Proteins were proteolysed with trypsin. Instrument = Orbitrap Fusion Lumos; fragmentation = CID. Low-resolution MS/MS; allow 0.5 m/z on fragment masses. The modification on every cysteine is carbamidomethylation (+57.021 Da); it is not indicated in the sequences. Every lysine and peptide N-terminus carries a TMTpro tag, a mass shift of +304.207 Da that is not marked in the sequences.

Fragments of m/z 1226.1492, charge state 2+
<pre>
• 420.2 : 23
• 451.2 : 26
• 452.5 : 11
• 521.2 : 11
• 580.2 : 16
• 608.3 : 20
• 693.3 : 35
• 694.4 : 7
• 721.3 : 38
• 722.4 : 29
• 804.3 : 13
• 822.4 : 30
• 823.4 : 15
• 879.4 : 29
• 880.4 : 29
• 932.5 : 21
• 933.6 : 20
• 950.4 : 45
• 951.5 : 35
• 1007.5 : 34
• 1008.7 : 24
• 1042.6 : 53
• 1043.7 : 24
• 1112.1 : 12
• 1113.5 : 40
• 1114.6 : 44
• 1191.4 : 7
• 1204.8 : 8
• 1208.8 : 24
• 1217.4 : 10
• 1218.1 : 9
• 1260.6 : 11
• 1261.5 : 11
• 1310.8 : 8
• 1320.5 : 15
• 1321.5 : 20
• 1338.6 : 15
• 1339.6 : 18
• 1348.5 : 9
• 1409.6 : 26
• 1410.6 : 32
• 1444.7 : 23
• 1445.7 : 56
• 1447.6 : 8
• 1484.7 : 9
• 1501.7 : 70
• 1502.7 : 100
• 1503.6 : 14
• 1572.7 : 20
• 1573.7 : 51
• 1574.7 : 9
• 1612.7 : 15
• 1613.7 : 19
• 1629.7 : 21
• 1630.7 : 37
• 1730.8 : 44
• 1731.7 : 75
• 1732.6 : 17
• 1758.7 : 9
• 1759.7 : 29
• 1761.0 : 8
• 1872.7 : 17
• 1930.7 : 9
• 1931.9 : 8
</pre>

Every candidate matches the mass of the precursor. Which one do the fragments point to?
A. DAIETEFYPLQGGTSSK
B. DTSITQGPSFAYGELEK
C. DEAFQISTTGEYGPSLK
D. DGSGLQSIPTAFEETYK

Which one? B, DTSITQGPSFAYGELEK. How many b and y ions does each candidate match? 2 for A, 25 for B, 4 for C and 5 for D.

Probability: 99%
Explained peaks:
1501.7  y11
1042.6  y6
950.4  b6
1730.8  y13
1113.5  y7
721.3  b4
951.5  b6+i
693.3  y3
1007.5  b7
822.4  b5 or y4
879.4  y5
1409.6  b11
451.2  y1
1043.7  y6+i
1444.7  y10
420.2  b1
1629.7  b13 or y12
932.5  b6-H2O
1572.7  b12
608.3  b3
1321.5  b10-NH3
580.2  a3 or y2
1338.6  b10
1320.5  b10-H2O
1612.7  y12-NH3 or b13-NH3
804.3  b5-H2O
1260.6  y8
1261.5  y8+i
521.2  b2
1758.7  b14
1484.7  y11-NH3
1218.1  p-NH3(2+)
1191.4  b9
694.4  y3+i